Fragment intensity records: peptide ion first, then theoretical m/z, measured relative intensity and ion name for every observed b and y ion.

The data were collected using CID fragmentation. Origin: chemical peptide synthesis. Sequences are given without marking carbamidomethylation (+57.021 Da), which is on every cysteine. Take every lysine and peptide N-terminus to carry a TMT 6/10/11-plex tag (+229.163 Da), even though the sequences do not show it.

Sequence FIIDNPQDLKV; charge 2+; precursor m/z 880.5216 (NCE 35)
377.239(18%) <b1>
475.344(10%) <y2>
490.323(22%) <b2>
588.428(50%) <y3>
603.407(14%) <b3>
703.455(6%) <y4>
718.434(100%) <b4>
821.982(49%) <b10++>
831.514(17%) <y5>
832.477(30%) <b5>
928.567(35%) <y6>
929.529(13%) <b6>
1042.609(74%) <y7>
1057.588(3%) <b7>
1157.636(19%) <y8>
1172.615(39%) <b8>
1270.720(16%) <y9>
1285.699(5%) <b9>
1383.804(10%) <y10>

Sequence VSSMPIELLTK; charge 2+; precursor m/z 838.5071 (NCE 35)
329.239(12%) <b1>
376.276(19%) <y1>
416.271(12%) <b2>
473.313(5%) <y6++>
477.323(24%) <y2>
503.303(36%) <b3>
590.407(20%) <y3>
634.343(48%) <b4>
674.391(1%) <y10++>
703.492(35%) <y4>
731.396(6%) <b5>
832.534(1%) <y5>
844.480(4%) <b6>
945.618(9%) <y6>
973.523(28%) <b7>
1042.671(100%) <y7>
1086.607(19%) <b8>
1173.711(14%) <y8>
1199.691(19%) <b9>
1260.744(12%) <y9>
1300.738(9%) <b10>
1347.776(26%) <y10>

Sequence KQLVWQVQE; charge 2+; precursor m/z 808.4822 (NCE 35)
276.119(1%) <y2>
375.187(2%) <y3>
464.323(15%) <b4++>
503.246(1%) <y4>
557.363(13%) <b5++>
587.428(5%) <b1>
621.392(100%) <b6++>
670.926(45%) <b7++>
689.325(4%) <y5>
715.487(5%) <b2>
734.956(75%) <b8++>
828.571(10%) <b3>
927.639(29%) <b4>
1113.719(12%) <b5>
1241.777(10%) <b6>
1340.845(10%) <b7>